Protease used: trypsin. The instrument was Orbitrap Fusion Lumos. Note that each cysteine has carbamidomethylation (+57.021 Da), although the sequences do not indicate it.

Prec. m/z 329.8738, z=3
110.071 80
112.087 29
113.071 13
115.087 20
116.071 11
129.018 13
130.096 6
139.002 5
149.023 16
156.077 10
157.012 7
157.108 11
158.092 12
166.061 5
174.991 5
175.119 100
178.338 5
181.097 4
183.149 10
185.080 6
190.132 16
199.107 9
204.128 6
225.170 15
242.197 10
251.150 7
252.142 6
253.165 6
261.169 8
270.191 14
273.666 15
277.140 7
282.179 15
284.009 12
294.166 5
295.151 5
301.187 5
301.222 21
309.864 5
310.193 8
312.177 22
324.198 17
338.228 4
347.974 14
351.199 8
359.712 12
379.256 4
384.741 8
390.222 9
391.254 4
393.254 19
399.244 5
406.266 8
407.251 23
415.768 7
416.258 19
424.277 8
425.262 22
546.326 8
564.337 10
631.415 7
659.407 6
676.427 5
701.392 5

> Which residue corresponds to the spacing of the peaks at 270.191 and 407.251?
The residue matching the gap of 137.060 is histidine (H), residue mass 137.059.

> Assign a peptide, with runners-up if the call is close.
RLHRIHR - confident, 99%

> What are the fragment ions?
110.07: immonium H; 112.09: immonium R-NH3; 157.11: y1-H2O; 158.09: y1-NH3; 175.12: y1; 204.13: b3++; 242.20: a2; 251.15: internal LH; 253.17: b2-NH3; 270.19: b2; 273.67: b4-NH3++; 282.18: b4++; 294.17: y2-H2O; 295.15: y2-NH3; 312.18: y2; 324.20: precursor-NH3+++; 351.20: y5-NH3++; 359.71: y5++; 379.26: a3; 390.22: b3-NH3; 407.25: b3; 416.26: y6++; 425.26: y3; 546.33: b4-NH3; 564.34: y4-NH3; 659.41: b5-NH3; 676.43: b5; 701.39: y5-NH3